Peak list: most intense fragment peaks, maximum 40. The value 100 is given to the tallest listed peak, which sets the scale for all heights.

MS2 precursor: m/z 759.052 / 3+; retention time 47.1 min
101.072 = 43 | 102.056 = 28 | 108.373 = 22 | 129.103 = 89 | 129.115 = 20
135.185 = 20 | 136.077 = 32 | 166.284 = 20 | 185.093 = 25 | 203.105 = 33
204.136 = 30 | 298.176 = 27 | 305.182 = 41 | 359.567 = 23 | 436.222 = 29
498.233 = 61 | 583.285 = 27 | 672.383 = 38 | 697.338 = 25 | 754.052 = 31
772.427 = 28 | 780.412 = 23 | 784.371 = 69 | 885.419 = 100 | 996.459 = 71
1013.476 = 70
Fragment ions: 101.072 is immonium Q, 102.056 is immonium E, 129.103 is y1-H2O, 185.093 is b2-H2O, 203.105 is b2, 204.136 is y2, 298.176 is b3-H2O, 305.182 is y3, 436.222 is y4, 498.233 is y9-H2O++, 672.383 is b6-H2O, 697.338 is y6, 772.427 is b7-NH3, 784.371 is y7, 885.419 is y8, 996.459 is y9-NH3, 1013.476 is y9
Peptide candidates:
  TTIFNLVTESGVQTSNFMTGK 90%
Modifications: none | Calculated monoisotopic mass: 2274.1202 Da | Share of listed intensity explained: 79% | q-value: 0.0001 | Protein: Ribosome-binding ATPase YchF (ychF, A0A1M6IJ80) | Position in protein: 15-35 | Measured neutral mass: 2274.134 Da | Stretches of unproven order: I3-V12, N16-F17, G20-K21

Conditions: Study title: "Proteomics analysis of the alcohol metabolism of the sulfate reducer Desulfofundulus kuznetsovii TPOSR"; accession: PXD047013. The sample derives from Desulfofundulus sp. TPOSR. Recorded for this sample: strain: TPOSR (DSM 110707); genome: GCF_011393055.1; material: cells; treatment: lactate (20 mM) as electron donor; time: mid-exponential phase. Protease: trypsin. Instrument used: Orbitrap Exploris 480. Fragmentation used: HCD.